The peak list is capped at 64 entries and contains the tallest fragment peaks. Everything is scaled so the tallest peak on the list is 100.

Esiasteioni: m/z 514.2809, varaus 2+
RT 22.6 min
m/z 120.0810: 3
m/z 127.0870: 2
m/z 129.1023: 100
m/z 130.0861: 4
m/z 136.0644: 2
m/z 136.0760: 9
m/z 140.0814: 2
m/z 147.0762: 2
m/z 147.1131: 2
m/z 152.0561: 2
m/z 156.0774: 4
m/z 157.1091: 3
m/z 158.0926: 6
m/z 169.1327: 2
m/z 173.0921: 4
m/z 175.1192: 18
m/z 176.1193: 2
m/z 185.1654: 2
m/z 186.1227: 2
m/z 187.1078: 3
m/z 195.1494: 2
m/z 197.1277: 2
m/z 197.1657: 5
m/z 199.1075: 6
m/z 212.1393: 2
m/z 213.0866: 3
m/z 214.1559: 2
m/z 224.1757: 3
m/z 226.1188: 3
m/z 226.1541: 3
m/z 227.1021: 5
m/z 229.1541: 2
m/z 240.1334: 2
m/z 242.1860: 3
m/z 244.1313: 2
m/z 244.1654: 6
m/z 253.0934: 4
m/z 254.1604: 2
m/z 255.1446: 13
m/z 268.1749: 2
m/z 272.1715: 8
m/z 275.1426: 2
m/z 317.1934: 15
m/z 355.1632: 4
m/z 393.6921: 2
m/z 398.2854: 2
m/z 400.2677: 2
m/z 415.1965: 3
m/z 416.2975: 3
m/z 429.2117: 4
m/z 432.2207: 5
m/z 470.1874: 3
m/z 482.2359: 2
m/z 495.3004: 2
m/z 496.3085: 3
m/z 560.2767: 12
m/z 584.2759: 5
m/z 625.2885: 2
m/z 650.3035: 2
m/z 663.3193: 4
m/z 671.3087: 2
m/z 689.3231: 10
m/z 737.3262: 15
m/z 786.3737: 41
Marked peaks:
157.1091  y1-H2O
158.0926  y1-NH3
175.1192  y1
224.1757  b2-H2O
242.1860  b2
317.1934  y3
355.1632  int PEQ
393.6921  y7(2+)
415.1965  y4-NH3
432.2207  y4
470.1874  int PEQD
560.2767  y5
671.3087  y6-H2O
689.3231  y6
786.3737  y7
Putative peptide: KLPEQDAAR [50%] / KIPEQDAAR [50%]
The sequence fits with Ile and with Leu.

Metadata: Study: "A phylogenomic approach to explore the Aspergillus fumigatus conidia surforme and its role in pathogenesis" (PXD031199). Recorded for this sample: material: conidial surface peptides (trypsin shaving); medium: potato dextrose agar. Digested with trypsin. Recorded on Q Exactive HF.